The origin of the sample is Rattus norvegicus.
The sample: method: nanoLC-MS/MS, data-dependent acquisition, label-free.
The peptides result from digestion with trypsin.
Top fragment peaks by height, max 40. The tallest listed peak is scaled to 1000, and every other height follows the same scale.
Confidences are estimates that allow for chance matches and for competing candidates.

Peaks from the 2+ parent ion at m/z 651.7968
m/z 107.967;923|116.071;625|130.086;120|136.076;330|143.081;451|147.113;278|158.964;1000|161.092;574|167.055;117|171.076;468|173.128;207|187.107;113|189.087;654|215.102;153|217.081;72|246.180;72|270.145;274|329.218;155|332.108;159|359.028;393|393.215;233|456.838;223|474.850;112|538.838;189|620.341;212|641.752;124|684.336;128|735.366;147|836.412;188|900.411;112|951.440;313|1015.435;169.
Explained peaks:
189.087	b2
161.092	a2
171.076	b2-H2O
136.076	immonium Y
951.440	y8-CH4SO
147.113	y1
270.145	b3-H2O
393.215	y3
620.341	y5-CH4SO
836.412	y7-CH4SO
1015.435	y8
332.108	internal DTD
329.218	y3-CH4SO
735.366	y6-CH4SO
684.336	y5
130.086	y1-NH3
900.411	y7
246.180	y2
Peptide candidates: {"STVDTDYQM[Oxidation]VK": "very high"}
Modified residues: oxidation on M9 | Share of listed intensity explained: 49% | Bonds covered: 7 of 10 | Order not fixed by the main ion series: S1-T2, T5-D6, Y7-Q8